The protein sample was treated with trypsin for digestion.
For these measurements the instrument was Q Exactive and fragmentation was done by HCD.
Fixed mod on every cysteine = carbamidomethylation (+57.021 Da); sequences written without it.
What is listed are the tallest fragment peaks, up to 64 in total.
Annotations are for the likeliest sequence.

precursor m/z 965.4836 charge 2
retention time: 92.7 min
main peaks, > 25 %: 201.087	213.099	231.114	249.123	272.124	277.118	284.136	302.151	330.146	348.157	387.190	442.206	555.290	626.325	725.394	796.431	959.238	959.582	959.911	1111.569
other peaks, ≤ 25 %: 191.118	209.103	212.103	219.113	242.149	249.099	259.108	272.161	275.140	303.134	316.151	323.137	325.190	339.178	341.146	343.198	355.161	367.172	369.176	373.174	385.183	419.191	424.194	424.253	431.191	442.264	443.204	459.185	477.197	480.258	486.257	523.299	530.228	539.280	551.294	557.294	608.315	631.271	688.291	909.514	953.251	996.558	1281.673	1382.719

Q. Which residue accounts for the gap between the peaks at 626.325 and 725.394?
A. gap=99.069; residue=valine (V); residue mass=99.068

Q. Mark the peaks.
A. 213.099 is y2 +HG | 284.136 is y3 +A | 385.183 is y4 +T | 442.206 is y5 +G | 555.290 is y6 +I | 626.325 is y7 +A | 725.394 is y8 +V | 796.431 is y9 +A | 909.514 is y10 +L | 996.558 is y11 +S | 1111.569 is y12 +D | 1281.673 is y14 +GI | 1382.719 is y15 +T | 277.118 is b2 +EF | 348.157 is b3 +A | 477.197 is b4 +E | 367.172 is y4-H2O | 424.194 is y5-H2O | 608.315 is y7-H2O | 259.108 is b2-H2O | 330.146 is b3-H2O | 459.185 is b4-H2O | 530.228 is b5-H2O | 631.271 is b6-H2O | 688.291 is b7-H2O | 249.123 is a2 | 191.118 is int FA-CO | 201.087 is int AE | 209.103 is int AH | 219.113 is int FA | 242.149 is int AVA | 272.124 is int AEA | 272.161 is int TGI | 316.151 is int IDS | 343.198 is int ATGI | 373.174 is int AEAT | 387.190 is int TGID | 419.191 is int FAEA

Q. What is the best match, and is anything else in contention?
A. EFAEATGIDSLAVAIGTAHG
Probability: 99%

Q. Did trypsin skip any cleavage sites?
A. No missed sites.